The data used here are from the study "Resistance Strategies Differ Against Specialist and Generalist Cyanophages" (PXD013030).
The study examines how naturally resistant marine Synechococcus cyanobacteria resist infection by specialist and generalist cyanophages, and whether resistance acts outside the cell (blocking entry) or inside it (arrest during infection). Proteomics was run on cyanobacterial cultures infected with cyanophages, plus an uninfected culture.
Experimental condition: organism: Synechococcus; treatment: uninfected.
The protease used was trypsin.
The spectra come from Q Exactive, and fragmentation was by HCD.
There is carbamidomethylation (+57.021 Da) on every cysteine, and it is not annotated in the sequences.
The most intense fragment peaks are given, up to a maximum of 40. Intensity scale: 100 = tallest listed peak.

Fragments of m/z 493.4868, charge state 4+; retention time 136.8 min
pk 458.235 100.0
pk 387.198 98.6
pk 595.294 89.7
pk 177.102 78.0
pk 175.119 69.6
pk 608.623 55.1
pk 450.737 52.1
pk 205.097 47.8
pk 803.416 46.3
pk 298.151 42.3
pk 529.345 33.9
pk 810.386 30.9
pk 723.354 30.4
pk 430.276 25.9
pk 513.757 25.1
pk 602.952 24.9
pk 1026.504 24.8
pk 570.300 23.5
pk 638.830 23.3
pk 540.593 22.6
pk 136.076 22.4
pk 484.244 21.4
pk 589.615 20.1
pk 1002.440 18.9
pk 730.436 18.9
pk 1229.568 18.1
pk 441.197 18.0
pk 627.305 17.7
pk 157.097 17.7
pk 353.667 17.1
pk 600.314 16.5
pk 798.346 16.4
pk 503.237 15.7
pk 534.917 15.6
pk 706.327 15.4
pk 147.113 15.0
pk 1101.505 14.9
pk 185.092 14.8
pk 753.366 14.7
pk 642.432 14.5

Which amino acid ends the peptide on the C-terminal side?
R, arginine.

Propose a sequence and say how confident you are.
FGFNNDHLGFVQHAPDR (0.99)

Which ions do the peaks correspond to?
175.119	y1
387.198	y3
458.235	y4
595.294	y5
298.151	y5++
723.354	y6
1026.504	y9
513.757	y9++
570.300	y10++
638.830	y11++
753.366	y13++
810.386	y14++
540.593	y14+++
589.615	y15+++
608.623	y16+++
205.097	b2
1002.440	b9
706.327	y6-NH3
353.667	y6-NH3++
177.102	a2